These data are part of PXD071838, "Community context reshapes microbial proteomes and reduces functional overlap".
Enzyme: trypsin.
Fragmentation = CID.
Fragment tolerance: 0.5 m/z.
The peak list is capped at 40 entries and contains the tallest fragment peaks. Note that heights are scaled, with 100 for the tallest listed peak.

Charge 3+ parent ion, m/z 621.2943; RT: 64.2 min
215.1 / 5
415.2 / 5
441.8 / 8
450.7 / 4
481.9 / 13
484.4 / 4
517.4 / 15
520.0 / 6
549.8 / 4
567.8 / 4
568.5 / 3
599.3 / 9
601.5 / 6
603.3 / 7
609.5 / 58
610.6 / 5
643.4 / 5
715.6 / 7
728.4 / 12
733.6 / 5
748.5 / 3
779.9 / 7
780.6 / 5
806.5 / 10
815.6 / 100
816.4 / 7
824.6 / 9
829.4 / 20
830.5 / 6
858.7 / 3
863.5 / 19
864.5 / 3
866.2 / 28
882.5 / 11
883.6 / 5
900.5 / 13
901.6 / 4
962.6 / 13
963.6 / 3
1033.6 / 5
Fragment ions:
484.4 y4
599.3 y5
728.4 y6
829.4 y7
900.5 y8
450.7 y8^2
824.6 y15^2
643.4 b6
806.5 b7
863.5 b8
962.6 b9
481.9 b9^2
1033.6 b10
517.4 b10^2
567.8 b11^2
733.6 b14^2
858.7 b16^2
882.5 y8-H2O
441.8 y8-H2O^2
520.0 y10-H2O^2
601.5 y11-H2O^2
715.6 y13-H2O^2
779.9 y14-H2O^2
866.2 y16-H2O^2
830.5 y7+i
864.5 b8+i
883.6 y8-H2O+i
901.6 y8+i
963.6 b9+i
Sequences that fit:
1) ITAEDIYGVATEDSYSK | secure, 99%
Chemical formula: C81H124N18O32
Theoretical neutral mass: 1860.8629 Da
Error: -1.0 ppm
Matched intensity: 56%
Bond coverage: 11 of 16
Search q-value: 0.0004
Order not shown by the fragments: I1-T2, A3-I6, Y15-S16